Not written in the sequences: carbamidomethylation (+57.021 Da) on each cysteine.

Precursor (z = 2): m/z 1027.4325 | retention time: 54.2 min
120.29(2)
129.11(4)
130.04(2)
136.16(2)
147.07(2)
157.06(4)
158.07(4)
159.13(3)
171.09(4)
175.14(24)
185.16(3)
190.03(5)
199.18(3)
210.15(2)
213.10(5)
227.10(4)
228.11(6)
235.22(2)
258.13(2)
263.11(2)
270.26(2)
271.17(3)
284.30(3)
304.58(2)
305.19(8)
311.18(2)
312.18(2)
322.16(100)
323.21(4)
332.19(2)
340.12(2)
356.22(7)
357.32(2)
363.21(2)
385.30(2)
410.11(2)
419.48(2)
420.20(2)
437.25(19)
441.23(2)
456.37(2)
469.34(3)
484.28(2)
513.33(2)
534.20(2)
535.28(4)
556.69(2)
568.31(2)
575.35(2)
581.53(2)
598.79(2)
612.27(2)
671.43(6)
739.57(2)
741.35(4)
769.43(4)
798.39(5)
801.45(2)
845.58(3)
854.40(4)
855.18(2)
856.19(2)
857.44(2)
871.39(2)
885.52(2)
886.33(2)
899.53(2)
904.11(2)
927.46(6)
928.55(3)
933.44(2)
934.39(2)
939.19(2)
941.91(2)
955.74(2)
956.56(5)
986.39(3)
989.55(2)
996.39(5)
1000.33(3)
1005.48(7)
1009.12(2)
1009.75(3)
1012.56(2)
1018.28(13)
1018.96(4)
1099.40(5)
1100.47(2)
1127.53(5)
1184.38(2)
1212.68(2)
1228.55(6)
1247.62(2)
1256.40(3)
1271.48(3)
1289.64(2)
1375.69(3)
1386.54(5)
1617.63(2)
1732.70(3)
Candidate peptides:
- ASSTPSSETQEEFVDDFR with a sodium ion in place of a proton (+21.982 Da) (unlocalised)	0.90
Taxon: Homo sapiens
Measured neutral mass: 2052.850 Da
Fragment assignments:
322.16,y2
175.14,y1
437.25,y3
1018.28,p-H2O++
305.19,y2-NH3
228.11,b3-H2O
927.46,y7
1228.55,a12
1386.54,b13-NH3
1127.53,b11
798.39,y6
854.40,y14++
741.35,a8
157.06,y1-H2O
769.43,b8
535.28,y4-NH3
1732.70,b16
1256.40,b12
928.55,y7 13C
159.13,b2
1617.63,b15
420.20,y3-NH3

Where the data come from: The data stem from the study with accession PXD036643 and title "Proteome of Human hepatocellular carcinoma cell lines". The sample derives from Homo sapiens. The sample: run type: fraction series; strain: HCCLM3; material: cultured cells; health: hepatocellular carcinoma; medium: DMEM with 10% fetal bovine serum; extract: whole-cell lysate tryptic peptides, high-pH reversed-phase fractionated; fraction: 1. Protease: trypsin. Acquired on Q Exactive HF with HCD. Fragment masses are of low resolution, good to about 0.5 m/z.